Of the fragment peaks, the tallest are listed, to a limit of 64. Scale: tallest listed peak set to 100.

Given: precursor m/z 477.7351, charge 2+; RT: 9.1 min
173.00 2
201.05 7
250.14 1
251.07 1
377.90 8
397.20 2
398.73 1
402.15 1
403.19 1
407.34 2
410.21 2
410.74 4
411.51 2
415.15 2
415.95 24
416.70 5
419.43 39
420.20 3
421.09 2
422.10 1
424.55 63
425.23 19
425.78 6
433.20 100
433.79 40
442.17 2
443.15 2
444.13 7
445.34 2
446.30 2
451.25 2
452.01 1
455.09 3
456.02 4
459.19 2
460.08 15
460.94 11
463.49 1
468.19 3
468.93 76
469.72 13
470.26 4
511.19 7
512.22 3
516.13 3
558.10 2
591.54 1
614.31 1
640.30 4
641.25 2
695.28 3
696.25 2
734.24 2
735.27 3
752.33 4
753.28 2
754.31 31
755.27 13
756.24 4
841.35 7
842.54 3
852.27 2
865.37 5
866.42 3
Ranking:
#1 LSNENHGIA: secure, 99%
Chemical formula: C39H63N13O15
Calculated monoisotopic mass: 953.4567 Da
Precursor mass error: -1.1 ppm
Bond coverage: 8 of 8
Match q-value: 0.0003
Neutral mass: 953.456 Da
Termini: one end was not made by the enzyme
Residues the ladder does not order: none
What each peak is: 201.05 -> b2 | 433.20 -> b8 2+ | 444.13 -> b4 | 468.93 -> precursor-H2O 2+ | 511.19 -> y5 | 512.22 -> y5 isotope | 558.10 -> b5 | 640.30 -> y6 | 641.25 -> y6 isotope | 695.28 -> b6 | 696.25 -> b6 isotope | 735.27 -> b7-NH3 | 752.33 -> b7 | 753.28 -> b7 isotope | 754.31 -> y7 | 755.27 -> y7 isotope | 841.35 -> y8 | 842.54 -> y8 isotope | 865.37 -> b8 | 866.42 -> b8 isotope

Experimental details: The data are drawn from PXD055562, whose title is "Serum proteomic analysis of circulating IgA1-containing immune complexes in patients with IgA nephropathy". Source organism: Homo sapiens. The protease here was trypsin. The experiment used LTQ Orbitrap Velos as its mass spectrometer. Fragments were measured at unit resolution, so match them within 0.5 m/z.